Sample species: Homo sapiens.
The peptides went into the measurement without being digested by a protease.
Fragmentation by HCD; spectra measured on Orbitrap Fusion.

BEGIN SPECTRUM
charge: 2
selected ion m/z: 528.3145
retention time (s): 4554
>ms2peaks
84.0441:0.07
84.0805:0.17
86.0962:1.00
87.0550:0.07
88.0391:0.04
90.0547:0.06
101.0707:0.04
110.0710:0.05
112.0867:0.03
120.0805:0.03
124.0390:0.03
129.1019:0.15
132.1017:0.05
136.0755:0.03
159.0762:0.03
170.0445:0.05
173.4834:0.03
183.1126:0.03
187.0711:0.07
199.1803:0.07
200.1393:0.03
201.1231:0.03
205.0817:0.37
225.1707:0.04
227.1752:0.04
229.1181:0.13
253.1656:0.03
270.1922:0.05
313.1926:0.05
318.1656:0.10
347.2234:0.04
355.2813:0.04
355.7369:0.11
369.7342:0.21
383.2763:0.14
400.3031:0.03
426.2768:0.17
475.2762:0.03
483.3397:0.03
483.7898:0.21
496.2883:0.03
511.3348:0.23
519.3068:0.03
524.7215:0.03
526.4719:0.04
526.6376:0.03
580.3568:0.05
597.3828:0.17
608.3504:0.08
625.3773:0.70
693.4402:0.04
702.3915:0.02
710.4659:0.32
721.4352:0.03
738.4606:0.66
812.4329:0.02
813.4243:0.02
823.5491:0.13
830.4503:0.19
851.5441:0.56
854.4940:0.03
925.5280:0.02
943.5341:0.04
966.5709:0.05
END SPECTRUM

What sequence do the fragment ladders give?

Given a precursor m/z of 528.3145 and a charge of 2+, the neutral mass equals 1054.614 Da.

Take water plus a proton (19.018) as the start and read the y series from the C-terminus:
y1 90.0547: +71.0369 = A
y2 205.0817: +115.0270 = D
y3 318.1656: +113.0839 = L/I
Gap between the last y ion and the whole peptide (MH+): 737.46 = a stretch that the mass alone does not identify

Reading the b ions from the N-terminus, with a proton (1.007) as the start:
b2 270.1922: +269.1849 = a gap, perhaps L/I + R
b3 383.2763: +113.0841 = L/I
b4 511.3348: +128.0585 = Q
b5 625.3773: +114.0425 = N
b6 738.4606: +113.0833 = L/I
b7 851.5441: +113.0835 = L/I
b8 966.5709: +115.0268 = D
Interval from the last b ion to the full peptide (MH+ less H2O): 71.04 = A

Reading, N- to C-terminus: (269.1849 Da)LQNLLDA (unresolved stretches are given as masses). L = Leu or Ile.

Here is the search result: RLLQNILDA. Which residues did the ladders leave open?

The gap of 269.1849 is RL, calculated 269.185.
Peptide mass: 1054.613 Da (calculated).

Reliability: 0.99
Peak labels:
84.0441	imm(Q-NH3)
86.0962	imm(L/I)
87.0550	imm(N)
88.0391	imm(D)
90.0547	y1
101.0707	imm(Q)
112.0867	imm(R-NH3)
187.0711	y2-H2O
199.1803	int(LL-CO)
201.1231	int(LD-CO)
205.0817	y2
227.1752	int(LL)
229.1181	int(LD)
253.1656	b2-NH3
270.1922	b2
313.1926	b5 2+
318.1656	y3
355.2813	a3
369.7342	b6 2+
383.2763	b3
426.2768	b7 2+
475.2762	b8-NH3 2+
483.3397	a4
483.7898	b8 2+
511.3348	b4
519.3068	p-H2O 2+
597.3828	a5
608.3504	b5-NH3
625.3773	b5
710.4659	a6
721.4352	b6-NH3
738.4606	b6
823.5491	a7
851.5441	b7
966.5709	b8